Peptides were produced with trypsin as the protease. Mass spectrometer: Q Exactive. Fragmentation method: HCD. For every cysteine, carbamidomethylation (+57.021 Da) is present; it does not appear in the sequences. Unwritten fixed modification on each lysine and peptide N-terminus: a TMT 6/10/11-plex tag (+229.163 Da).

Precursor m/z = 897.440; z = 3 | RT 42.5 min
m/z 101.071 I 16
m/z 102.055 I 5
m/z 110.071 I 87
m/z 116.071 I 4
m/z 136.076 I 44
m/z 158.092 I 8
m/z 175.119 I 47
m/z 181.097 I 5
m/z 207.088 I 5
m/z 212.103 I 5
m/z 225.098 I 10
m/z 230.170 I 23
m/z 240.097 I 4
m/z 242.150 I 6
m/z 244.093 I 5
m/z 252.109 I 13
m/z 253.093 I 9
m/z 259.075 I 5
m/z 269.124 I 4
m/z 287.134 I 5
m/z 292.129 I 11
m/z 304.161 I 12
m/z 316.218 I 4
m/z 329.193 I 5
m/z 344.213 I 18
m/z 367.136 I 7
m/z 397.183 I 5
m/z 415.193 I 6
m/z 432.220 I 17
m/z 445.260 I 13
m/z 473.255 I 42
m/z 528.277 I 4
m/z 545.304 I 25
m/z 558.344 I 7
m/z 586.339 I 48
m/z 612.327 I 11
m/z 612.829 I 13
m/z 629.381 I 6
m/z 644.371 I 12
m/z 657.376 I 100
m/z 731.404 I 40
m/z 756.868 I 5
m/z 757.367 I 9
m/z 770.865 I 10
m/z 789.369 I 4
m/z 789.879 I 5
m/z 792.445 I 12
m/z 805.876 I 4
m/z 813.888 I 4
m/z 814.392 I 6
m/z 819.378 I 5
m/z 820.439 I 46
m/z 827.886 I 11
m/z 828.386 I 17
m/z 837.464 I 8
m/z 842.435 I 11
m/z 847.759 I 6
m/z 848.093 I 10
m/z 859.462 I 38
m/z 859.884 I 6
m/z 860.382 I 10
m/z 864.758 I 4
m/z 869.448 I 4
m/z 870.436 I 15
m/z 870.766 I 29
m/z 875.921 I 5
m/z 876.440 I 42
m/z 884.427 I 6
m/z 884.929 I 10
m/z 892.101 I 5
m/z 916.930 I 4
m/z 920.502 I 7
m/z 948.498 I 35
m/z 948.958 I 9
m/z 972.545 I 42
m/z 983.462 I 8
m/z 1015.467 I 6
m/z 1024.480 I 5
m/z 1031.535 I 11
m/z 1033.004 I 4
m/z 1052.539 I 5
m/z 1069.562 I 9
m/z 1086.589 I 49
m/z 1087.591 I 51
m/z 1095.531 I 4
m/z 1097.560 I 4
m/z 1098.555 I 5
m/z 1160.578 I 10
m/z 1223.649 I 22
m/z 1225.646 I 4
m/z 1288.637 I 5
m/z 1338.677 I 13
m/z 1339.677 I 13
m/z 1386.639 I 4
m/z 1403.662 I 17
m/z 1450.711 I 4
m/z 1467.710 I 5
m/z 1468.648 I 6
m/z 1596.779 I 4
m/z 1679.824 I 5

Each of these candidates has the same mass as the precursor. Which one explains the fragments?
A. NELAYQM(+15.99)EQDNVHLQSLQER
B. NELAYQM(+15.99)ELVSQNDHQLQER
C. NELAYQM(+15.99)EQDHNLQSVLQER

Answer: C, NELAYQM(+15.99)EQDHNLQSVLQER. The b and y ion matches total 14 for A, 11 for B and 20 for C.

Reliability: 99%
Assigned peaks:
657.376 → b4+
110.071 → immonium H
1087.591 → y9+ isotope
1086.589 → y9+
586.339 → b3+
175.119 → y1+
820.439 → b5+
136.076 → immonium Y
972.545 → y8+
473.255 → b2+
731.404 → y6+
859.462 → y7+
948.498 → b6+
545.304 → y4+
230.170 → cleaved tag
1223.649 → y10+
344.213 → b1+
432.220 → y3+
1403.662 → b10-CH4SO+
101.071 → immonium Q
252.109 → int HN
612.829 → y10++ isotope
1339.677 → y11+ isotope
445.260 → a2+
1338.677 → y11+
792.445 → a5+
304.161 → y2+
644.371 → y5+
842.435 → y7-NH3+
1031.535 → b7-CH4SO+
612.327 → y10++
292.129 → int YQ
225.098 → int DH-CO
1160.578 → b8-CH4SO+
860.382 → b12++ isotope
1069.562 → y9-NH3+
253.093 → int DH
158.092 → y1-NH3+
920.502 → a6+
558.344 → a3+
367.136 → int DHN
629.381 → a4+
242.150 → int LQ
415.193 → y3-NH3+
1015.467 → b15-NH3++
859.884 → b12++
244.093 → int QD
102.055 → immonium E
1288.637 → b9-CH4SO+
789.879 → y13-NH3++
287.134 → y2-NH3+
528.277 → y4-NH3+
316.218 → a1+
1095.531 → b7+